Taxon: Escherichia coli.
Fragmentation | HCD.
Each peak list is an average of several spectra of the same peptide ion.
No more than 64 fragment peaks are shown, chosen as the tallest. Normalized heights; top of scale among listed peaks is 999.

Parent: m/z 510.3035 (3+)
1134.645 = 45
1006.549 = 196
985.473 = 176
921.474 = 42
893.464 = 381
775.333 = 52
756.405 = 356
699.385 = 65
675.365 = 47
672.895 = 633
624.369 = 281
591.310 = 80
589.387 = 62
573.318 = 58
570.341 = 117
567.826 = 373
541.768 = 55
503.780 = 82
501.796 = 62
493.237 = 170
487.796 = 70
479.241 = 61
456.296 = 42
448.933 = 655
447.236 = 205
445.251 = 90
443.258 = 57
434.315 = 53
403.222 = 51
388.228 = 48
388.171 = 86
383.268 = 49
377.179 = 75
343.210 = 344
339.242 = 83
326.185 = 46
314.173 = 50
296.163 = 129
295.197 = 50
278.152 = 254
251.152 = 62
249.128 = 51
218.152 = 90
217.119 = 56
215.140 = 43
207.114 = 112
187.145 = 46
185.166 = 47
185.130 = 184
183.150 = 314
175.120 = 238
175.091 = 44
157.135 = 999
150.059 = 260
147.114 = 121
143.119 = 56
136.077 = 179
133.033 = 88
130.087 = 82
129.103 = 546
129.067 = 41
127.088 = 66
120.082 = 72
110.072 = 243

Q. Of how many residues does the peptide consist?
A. It has 14 residues.

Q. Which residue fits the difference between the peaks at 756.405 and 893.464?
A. The step is 137.059; histidine (H) has residue mass 137.059 and matches it.

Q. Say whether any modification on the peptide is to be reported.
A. No, none to report.

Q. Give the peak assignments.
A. [(175.120, "y1 +R"), (343.210, "y3 +PA"), (456.296, "y4 +I"), (570.341, "y5 +N"), (699.385, "y6 +E"), (756.405, "y7 +G"), (893.464, "y8 +H"), (447.236, "y8^2"), (1006.549, "y9 +L"), (503.780, "y9^2"), (1134.645, "y10 +K"), (567.826, "y10^2"), (624.369, "y11^2 +L"), (672.895, "y12^2 +P"), (448.933, "y12^3"), (185.130, "b2 +AI"), (326.185, "y3-17"), (157.135, "a2"), (251.152, "LH internal"), (339.242, "PLK internal"), (589.387, "PLKLH internal"), (110.072, "imm(H)")]

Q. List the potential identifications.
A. AIPLKLHGENIPAR (99%)